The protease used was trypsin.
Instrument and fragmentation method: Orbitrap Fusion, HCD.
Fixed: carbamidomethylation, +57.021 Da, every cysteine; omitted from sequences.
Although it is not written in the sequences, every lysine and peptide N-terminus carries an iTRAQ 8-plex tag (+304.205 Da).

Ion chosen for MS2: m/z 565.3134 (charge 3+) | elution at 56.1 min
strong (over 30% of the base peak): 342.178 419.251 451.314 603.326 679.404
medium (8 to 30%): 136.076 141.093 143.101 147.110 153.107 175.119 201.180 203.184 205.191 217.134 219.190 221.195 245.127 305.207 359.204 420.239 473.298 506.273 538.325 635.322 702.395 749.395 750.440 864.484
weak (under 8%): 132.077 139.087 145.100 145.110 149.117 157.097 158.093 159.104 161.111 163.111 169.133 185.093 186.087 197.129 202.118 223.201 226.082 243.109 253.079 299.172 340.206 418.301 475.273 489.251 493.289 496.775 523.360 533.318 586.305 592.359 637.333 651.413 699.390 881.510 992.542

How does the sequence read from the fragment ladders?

A precursor at m/z 565.3134 with charge 3+ means a neutral mass of 1692.918 Da.

The y-ion series, read from the C-terminus, with a start of 19.018 (water plus a proton):
y1 175.119: +156.101 = R
y3 359.204: +184.085 = a mass that would fit P + S
y4 506.273: +147.069 = F
y5 603.326: +97.053 = P
y6 702.395: +99.069 = V
What remains between the final y ion and the whole peptide (MH+)? 991.53 = unidentified residues

b ladder from the N-terminus, baseline proton = 1.007:
b1 419.251: +418.244 = N with the terminal +304.21
b3 679.404: +260.153 = a mass that would fit F + L/I
b4 750.440: +71.036 = A
b5 864.484: +114.044 = N
b6 992.542: +128.058 = Q

What the steps support is N[260.153]ANQVPF[184.085]R; they leave the rest open.

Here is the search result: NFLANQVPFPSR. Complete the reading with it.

260.153 = FL (calculated 260.152)
184.085 = PS (calculated 184.085)
Peptide mass: 1692.925 Da (calculated).

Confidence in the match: very high
What each peak is: 157.097 PS-CO internal, 158.093 y1-NH3+, 169.133 VP-CO internal, 175.119 y1+, 185.093 PS internal, 186.087 AN internal, 197.129 VP internal, 243.109 NQ internal, 245.127 y2-NH3+, 299.172 LAN internal, 342.178 y3-NH3+, 359.204 y3+, 419.251 b1+, 489.251 y4-NH3+, 506.273 y4+, 538.325 a2+, 586.305 y5-NH3+, 603.326 y5+, 651.413 a3+, 679.404 b3+, 702.395 y6+, 750.440 b4+, 864.484 b5+, 992.542 b6+